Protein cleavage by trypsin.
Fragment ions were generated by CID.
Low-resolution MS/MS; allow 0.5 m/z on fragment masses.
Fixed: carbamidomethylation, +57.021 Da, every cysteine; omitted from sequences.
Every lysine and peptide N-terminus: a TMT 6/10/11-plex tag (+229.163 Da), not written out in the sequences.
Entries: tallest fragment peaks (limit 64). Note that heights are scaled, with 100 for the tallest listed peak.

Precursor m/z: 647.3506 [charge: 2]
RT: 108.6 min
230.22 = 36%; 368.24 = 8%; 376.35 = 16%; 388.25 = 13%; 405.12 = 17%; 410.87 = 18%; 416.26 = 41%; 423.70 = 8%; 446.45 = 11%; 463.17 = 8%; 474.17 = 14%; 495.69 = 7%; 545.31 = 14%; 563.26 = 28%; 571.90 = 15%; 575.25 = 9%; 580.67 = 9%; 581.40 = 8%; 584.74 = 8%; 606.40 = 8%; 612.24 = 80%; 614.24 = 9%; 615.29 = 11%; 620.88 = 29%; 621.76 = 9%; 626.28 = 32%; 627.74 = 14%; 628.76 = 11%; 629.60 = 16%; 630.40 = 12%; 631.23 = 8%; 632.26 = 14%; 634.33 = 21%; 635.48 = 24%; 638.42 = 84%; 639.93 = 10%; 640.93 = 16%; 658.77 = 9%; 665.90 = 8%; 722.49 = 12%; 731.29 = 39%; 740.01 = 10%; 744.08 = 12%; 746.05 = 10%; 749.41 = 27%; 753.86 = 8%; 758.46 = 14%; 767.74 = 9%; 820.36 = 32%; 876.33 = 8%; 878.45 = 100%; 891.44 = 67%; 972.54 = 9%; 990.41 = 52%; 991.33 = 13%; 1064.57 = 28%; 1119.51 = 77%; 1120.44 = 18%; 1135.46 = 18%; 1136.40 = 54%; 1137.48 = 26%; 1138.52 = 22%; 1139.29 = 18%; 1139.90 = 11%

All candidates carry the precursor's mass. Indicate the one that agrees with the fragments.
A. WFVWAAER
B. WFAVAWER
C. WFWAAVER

It is C, WFWAAVER. Matching b and y ions: 8 for A, 7 for B and 11 for C.

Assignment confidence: 0.99
Peak assignments: {"474.17": "y4", "731.29": "y6 +WA", "878.45": "y7 +F", "416.26": "b1 +W", "563.26": "b2 +F", "749.41": "b3 +W", "820.36": "b4 +A", "891.44": "b5 +A", "990.41": "b6 +V", "1119.51": "b7 +E", "972.54": "b6-H2O", "388.25": "a1", "545.31": "y5 or b2-H2O", "638.42": "p-H2O 2+", "991.33": "b6 M+1", "1120.44": "b7 M+1"}